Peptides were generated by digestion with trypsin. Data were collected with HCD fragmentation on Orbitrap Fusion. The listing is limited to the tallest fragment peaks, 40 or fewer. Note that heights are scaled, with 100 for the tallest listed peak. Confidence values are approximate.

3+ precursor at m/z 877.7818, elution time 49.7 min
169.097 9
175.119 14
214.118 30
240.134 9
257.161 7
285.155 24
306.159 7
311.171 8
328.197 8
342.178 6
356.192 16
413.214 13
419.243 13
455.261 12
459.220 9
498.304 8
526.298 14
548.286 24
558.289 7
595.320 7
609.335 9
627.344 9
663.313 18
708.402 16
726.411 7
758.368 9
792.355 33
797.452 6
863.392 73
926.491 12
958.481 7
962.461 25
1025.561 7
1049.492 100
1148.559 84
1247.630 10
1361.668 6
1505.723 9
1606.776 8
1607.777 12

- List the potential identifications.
  AAAAAGLTVAEVTGSNVVSVAEDELMR
Est. probability: 99%

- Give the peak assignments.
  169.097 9 unknown
175.119 14 y1
214.118 30 b3
240.134 9 unknown
257.161 7 a4
285.155 24 b4
306.159 7 y2
311.171 8 unknown
328.197 8 a5
342.178 6 unknown
356.192 16 b5
413.214 13 b6
419.243 13 y3
455.261 12 unknown
459.220 9 unknown
498.304 8 a7
526.298 14 b7
548.286 24 y4
558.289 7 unknown
595.320 7 unknown
609.335 9 b8-H2O
627.344 9 b8
663.313 18 y5
708.402 16 b9-H2O
726.411 7 b9
758.368 9 unknown
792.355 33 y6
797.452 6 b10
863.392 73 y7
926.491 12 b11
958.481 7 unknown
962.461 25 y8
1025.561 7 b12
1049.492 100 y9
1148.559 84 y10
1247.630 10 y11
1361.668 6 y12
1505.723 9 y14
1606.776 8 y15
1607.777 12 y15 13C